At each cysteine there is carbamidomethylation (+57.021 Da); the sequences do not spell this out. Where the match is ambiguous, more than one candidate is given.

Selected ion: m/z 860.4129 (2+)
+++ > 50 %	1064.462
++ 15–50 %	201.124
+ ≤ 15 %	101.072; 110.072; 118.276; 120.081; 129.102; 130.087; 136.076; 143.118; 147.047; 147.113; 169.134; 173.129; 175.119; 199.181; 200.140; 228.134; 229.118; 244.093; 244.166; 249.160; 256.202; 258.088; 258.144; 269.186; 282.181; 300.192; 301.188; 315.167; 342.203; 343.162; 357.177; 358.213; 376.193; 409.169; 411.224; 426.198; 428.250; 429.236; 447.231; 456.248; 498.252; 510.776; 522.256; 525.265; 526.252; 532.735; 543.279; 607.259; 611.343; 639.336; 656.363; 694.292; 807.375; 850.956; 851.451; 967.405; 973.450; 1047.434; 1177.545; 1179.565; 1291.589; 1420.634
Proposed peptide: SLVENLPCISCASNR
Est. probability: 99%
Mods: only the fixed ones | Molecular formula: C69H118N22O25S2 | Intensity explained: 69% | Bond coverage: 12 of 14 | Measured neutral mass: 1718.811 Da | Termini: one end was not made by the enzyme
Fragment ions:
y1+: 175.119
y3+: 376.193
y4+: 447.231
y5+: 607.259
y6+: 694.292
y7+: 807.375
y8+: 967.405
y9+: 1064.462
y9++: 532.735
y10+: 1177.545
y11+: 1291.589
y12+: 1420.634
b2+: 201.124
b3+: 300.192
b4+: 429.236
b5+: 543.279
b6+: 656.363
y9-NH3+: 1047.434
b3-H2O+: 282.181
b4-H2O+: 411.224
b5-H2O+: 525.265
b5-NH3+: 526.252
b6-NH3+: 639.336
a2+: 173.129
internal NL-CO: 200.140
internal NL: 228.134
internal VE: 229.118
internal EN: 244.093
internal LVE: 342.203
internal VEN: 343.162
internal ENL: 357.177
internal LVEN: 456.248

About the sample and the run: Species in the dataset: Homo sapiens and Mus musculus. The study profiles the proteome of exosomes and exomeres from cancer cell lines, tissue explants, plasma and other bodily fluids to find pan-exosome markers and cancer-specific exosomal protein biomarkers. The sample: strain: 4T1 (breast cancer cell line); material: exosomes from cell culture supernatant; extract: sequential ultracentrifugation, tryptic digest. Digestion protease: trypsin. Fragmentation = HCD.